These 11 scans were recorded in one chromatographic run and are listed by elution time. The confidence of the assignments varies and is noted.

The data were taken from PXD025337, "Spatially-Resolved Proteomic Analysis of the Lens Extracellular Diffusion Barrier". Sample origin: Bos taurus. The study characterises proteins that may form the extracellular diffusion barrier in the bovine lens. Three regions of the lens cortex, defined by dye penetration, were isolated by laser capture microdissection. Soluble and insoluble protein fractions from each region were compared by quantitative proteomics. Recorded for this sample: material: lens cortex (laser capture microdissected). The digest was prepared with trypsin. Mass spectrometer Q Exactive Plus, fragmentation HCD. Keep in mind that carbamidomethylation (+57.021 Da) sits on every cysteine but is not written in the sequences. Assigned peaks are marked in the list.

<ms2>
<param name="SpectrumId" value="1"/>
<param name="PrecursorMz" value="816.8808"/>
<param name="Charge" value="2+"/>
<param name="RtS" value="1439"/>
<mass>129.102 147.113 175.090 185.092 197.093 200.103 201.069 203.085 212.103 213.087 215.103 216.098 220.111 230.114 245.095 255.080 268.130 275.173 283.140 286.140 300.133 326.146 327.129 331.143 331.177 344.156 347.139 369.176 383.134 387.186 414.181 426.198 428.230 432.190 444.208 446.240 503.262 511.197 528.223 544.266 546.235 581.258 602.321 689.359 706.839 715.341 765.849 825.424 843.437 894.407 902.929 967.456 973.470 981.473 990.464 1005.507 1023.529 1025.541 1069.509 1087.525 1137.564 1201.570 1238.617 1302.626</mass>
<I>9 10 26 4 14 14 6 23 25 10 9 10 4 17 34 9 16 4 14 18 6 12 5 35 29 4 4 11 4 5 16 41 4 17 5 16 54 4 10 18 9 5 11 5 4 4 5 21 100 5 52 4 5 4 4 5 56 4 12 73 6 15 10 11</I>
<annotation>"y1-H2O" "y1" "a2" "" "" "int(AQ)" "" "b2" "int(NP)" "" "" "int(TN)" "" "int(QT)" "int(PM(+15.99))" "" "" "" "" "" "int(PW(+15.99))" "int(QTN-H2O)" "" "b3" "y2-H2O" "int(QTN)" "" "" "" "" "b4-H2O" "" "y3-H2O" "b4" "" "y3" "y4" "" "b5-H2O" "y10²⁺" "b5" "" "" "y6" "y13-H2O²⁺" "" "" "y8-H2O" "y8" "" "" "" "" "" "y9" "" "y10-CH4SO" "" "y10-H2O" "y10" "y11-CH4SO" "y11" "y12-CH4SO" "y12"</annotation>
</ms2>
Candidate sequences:
  MAQTNPM(+15.99)PGSVGPW(+15.99)K | 0.65
  MAQTNPM(+15.99)PGSVGP(+15.99)WK | 0.10
  something else | 0.25

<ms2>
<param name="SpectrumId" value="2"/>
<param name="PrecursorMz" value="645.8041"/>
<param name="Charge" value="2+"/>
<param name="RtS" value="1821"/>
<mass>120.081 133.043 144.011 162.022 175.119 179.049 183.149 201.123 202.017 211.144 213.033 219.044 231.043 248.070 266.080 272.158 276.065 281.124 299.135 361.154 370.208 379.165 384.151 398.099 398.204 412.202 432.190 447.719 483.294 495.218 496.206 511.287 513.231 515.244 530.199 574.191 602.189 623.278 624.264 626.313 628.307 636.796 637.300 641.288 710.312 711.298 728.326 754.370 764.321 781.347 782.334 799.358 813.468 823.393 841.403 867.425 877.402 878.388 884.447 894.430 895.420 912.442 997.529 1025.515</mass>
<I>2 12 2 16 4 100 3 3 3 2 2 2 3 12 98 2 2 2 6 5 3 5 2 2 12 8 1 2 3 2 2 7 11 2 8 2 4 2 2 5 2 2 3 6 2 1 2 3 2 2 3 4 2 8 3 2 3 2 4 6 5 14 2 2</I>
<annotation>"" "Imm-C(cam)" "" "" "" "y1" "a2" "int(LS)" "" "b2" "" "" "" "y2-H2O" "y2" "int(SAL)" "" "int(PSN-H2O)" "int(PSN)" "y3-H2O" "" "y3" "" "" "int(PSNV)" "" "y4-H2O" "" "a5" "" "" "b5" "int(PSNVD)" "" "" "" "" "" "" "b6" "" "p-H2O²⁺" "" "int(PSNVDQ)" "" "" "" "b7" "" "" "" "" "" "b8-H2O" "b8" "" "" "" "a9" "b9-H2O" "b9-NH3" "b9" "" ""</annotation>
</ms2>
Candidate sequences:
  LPSNVDQSALSC | 0.99
Stretches of unproven order: L1-P2, S3-V5

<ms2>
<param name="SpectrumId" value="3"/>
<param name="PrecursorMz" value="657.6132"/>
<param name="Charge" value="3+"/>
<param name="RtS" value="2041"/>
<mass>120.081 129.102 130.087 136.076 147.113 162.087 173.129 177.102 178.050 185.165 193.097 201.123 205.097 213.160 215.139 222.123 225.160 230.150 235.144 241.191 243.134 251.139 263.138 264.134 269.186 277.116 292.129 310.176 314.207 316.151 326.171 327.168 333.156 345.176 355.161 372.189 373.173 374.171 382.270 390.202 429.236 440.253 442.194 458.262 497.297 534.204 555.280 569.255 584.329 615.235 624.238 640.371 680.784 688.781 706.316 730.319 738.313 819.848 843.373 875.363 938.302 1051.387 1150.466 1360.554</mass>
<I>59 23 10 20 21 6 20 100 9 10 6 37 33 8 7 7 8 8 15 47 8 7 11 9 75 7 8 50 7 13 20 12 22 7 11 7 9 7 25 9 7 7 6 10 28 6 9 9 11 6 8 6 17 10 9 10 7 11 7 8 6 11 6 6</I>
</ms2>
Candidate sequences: unknown

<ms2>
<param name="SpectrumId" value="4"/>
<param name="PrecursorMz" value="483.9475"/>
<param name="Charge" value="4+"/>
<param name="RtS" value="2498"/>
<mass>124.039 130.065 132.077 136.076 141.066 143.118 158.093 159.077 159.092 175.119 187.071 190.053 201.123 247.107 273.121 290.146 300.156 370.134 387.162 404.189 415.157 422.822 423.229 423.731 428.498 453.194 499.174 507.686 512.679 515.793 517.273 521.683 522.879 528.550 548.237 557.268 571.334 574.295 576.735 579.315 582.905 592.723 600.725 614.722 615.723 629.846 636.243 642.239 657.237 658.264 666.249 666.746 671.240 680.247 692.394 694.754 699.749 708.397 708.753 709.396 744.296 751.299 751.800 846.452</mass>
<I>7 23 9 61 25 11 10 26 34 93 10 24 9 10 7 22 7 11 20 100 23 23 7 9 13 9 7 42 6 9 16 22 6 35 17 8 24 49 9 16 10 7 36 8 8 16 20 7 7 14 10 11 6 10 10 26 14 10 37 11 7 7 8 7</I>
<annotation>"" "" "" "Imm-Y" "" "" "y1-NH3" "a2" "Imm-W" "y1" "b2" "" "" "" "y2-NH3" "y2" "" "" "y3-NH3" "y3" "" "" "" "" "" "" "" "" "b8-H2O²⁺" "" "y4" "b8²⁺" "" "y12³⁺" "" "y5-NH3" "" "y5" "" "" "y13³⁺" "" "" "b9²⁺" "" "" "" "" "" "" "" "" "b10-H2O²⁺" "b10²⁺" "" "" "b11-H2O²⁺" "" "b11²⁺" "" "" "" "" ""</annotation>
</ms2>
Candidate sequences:
  GEYPEYQHWMGLNDR, carrying a calcium ion in place of two protons (+37.947 Da) at an undetermined site | 0.90

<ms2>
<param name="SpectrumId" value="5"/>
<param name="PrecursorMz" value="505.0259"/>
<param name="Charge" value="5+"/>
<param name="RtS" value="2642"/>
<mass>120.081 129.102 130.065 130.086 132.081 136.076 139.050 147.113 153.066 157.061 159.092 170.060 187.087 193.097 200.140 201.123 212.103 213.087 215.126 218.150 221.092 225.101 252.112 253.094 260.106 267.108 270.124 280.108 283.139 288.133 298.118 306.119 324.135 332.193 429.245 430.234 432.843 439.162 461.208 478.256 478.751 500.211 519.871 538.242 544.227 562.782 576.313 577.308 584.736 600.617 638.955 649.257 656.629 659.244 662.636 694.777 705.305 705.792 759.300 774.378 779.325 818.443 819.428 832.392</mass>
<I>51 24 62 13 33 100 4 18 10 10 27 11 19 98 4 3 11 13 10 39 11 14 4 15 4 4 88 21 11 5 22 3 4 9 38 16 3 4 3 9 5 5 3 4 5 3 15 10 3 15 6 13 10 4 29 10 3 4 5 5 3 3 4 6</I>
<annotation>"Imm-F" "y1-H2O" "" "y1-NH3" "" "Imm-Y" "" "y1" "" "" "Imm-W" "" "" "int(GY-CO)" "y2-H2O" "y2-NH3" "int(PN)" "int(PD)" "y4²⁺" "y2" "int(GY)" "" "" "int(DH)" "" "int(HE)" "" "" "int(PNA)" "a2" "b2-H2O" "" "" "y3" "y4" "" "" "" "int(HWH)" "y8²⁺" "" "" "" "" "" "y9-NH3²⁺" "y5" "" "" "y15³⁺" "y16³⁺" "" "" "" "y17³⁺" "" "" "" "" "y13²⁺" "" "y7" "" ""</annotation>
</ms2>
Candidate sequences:
  EWGYADHN(+0.98)GPDHWHELFPNAK | 0.90
Stretches of unproven order: E1-Y4, H7-N8, G9-W13, E15-L16

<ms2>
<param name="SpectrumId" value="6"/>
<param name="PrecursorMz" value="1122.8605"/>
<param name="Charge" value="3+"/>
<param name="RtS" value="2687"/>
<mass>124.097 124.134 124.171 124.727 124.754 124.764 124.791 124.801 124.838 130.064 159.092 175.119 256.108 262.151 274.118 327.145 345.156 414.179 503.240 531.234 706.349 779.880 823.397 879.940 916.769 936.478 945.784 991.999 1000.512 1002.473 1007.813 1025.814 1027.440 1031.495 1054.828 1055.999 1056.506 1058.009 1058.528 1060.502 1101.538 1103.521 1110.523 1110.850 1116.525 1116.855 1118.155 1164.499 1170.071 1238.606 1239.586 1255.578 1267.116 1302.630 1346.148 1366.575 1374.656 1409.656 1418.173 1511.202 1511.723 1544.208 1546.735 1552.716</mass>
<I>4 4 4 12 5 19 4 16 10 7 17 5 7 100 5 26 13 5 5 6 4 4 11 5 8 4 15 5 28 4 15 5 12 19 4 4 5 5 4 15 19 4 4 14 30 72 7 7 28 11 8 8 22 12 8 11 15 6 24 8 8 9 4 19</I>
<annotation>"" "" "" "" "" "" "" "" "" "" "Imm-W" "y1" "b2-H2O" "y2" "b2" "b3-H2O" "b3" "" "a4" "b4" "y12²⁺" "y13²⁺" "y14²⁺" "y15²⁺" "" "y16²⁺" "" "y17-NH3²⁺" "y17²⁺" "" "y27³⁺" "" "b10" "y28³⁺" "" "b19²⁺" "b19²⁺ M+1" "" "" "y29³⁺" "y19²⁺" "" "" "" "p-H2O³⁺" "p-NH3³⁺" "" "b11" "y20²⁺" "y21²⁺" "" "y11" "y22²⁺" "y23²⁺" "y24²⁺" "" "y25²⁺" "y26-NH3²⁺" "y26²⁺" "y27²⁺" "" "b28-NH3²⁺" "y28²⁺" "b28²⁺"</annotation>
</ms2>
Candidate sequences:
  WSAWSGSAGHHSDQLLSFRPVLCANHSDSR isolated at M+1 | 0.99
Stretches of unproven order: S12-D13, P20-D28

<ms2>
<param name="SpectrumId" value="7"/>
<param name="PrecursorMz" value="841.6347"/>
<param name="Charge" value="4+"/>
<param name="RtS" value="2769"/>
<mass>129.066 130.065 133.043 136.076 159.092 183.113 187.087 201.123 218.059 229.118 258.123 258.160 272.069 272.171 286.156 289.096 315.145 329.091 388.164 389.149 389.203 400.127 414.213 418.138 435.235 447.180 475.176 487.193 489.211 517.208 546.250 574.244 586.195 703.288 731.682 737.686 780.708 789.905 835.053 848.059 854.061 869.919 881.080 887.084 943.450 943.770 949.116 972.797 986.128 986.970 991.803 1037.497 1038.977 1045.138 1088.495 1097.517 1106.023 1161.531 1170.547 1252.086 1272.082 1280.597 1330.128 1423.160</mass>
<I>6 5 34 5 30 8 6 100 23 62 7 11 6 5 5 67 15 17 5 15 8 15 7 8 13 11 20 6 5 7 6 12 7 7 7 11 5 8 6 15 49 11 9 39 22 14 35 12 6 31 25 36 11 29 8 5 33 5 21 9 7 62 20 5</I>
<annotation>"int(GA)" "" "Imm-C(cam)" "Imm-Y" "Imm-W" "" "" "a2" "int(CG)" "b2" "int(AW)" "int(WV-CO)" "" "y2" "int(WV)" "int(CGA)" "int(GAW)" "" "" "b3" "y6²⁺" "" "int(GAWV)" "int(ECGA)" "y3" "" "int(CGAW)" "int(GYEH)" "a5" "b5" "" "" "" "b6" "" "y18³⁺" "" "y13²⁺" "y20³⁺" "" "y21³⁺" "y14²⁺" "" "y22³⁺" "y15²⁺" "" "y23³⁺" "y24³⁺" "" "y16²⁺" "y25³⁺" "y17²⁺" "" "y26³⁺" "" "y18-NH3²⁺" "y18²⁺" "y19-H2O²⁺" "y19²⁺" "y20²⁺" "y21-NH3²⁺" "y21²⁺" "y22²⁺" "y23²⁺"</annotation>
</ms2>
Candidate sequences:
  VECGAWVGYEHTSFCGQQFVLERGEYPR isolated at M+2 | 0.99
Stretches of unproven order: V1-E2, G16-E22, R23-E25, P27-R28

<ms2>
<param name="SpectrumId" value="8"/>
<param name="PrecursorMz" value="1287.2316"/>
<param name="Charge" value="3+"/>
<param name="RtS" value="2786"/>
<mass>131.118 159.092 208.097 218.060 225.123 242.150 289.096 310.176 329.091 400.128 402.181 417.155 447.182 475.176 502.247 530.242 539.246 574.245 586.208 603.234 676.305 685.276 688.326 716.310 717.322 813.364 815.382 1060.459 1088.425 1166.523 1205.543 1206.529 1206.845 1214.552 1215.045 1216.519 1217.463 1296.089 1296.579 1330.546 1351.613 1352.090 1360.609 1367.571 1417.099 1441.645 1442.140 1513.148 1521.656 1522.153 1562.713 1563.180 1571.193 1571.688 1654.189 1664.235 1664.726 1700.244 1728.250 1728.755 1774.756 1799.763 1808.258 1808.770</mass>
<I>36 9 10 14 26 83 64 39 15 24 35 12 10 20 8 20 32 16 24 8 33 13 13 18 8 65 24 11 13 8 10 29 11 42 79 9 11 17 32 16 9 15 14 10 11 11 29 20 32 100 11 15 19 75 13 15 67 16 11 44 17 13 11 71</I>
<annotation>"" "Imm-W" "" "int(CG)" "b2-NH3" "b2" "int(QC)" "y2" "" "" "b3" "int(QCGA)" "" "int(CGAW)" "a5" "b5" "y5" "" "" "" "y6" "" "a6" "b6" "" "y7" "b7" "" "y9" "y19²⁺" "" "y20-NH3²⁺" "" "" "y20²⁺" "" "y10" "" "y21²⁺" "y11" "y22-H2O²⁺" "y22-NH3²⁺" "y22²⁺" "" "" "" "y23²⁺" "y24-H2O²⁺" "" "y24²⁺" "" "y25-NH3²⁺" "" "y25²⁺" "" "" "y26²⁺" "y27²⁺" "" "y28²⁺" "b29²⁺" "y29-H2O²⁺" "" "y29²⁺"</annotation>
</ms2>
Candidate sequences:
  IQCGAWVCYQYPGYRGYQ(+0.98)YILECDHHGGDYK isolated at M+2 | 0.55
  IQCGAWVCYQ(+0.98)YPGYRGYQYILECDHHGGDYK isolated at M+2 | 0.35

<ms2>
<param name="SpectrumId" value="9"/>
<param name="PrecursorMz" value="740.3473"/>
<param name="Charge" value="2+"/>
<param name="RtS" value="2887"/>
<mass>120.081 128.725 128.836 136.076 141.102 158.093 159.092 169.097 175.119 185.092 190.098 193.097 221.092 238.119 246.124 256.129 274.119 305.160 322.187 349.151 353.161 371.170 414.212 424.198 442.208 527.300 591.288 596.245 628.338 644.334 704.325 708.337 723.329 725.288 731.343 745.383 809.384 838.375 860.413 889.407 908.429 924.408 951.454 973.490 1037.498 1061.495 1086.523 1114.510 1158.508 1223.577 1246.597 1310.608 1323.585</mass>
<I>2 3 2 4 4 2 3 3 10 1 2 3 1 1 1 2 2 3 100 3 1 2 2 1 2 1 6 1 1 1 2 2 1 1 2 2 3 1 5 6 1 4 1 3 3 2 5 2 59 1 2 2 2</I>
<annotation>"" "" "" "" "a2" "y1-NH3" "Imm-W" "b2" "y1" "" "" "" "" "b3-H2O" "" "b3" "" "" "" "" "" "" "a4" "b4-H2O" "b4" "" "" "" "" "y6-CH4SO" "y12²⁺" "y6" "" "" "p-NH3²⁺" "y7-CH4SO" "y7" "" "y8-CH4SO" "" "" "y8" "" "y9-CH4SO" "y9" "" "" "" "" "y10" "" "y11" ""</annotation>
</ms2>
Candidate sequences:
  APSWIDTGLSEM(+15.99)R isolated at M+1 | 0.90
Stretches of unproven order: G8-M12

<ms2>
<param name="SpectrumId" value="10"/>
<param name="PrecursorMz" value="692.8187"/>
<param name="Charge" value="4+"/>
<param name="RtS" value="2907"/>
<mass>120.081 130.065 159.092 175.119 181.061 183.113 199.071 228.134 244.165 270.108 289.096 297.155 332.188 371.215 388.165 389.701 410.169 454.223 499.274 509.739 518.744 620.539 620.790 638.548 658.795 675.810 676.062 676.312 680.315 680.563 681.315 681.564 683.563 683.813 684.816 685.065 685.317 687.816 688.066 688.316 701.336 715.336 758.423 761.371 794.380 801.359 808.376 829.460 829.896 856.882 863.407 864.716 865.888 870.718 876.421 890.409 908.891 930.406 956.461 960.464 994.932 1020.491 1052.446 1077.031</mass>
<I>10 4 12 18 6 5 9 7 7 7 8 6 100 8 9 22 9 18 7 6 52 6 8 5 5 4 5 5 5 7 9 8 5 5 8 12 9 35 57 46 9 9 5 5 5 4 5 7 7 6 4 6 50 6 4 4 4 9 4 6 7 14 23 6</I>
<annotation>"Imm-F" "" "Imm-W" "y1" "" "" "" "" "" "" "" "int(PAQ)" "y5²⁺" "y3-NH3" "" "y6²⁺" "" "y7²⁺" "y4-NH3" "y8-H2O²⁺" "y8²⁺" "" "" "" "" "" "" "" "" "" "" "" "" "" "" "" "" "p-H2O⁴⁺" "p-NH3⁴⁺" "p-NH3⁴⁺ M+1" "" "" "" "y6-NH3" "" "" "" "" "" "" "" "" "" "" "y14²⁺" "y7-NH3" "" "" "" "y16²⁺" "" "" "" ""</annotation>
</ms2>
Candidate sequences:
  S(+79.97)SAPAQGPAPASLTLWDEEDFQGRR isolated at M+2 | 0.45
  SS(+79.97)APAQGPAPASLTLWDEEDFQGRR isolated at M+2 | 0.40
  something else | 0.15

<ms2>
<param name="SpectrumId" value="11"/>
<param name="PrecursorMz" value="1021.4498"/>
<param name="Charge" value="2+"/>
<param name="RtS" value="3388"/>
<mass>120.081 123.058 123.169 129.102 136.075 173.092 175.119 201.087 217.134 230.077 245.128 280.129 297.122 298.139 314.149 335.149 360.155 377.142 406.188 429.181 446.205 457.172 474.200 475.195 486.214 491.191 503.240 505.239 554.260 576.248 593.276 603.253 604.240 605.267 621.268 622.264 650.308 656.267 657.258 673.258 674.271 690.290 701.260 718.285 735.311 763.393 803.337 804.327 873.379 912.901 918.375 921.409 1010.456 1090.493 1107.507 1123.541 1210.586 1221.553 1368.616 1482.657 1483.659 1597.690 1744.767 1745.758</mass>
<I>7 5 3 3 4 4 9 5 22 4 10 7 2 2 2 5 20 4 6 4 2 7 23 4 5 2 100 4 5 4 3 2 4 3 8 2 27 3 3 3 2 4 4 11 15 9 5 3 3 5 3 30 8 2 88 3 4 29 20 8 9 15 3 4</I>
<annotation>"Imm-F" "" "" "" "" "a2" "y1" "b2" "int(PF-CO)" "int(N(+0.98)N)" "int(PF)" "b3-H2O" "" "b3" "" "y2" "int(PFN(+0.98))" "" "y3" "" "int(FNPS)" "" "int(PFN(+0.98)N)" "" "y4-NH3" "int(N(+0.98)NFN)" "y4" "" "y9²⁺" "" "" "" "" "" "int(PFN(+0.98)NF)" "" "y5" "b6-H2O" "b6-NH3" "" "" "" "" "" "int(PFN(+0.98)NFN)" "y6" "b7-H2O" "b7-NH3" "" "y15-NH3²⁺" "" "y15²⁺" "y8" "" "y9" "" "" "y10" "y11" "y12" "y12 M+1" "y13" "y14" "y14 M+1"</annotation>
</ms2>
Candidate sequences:
  EAPFN(+0.98)NFNPSCLFPACR | 0.95
Stretches of unproven order: E1-A2, S10-C11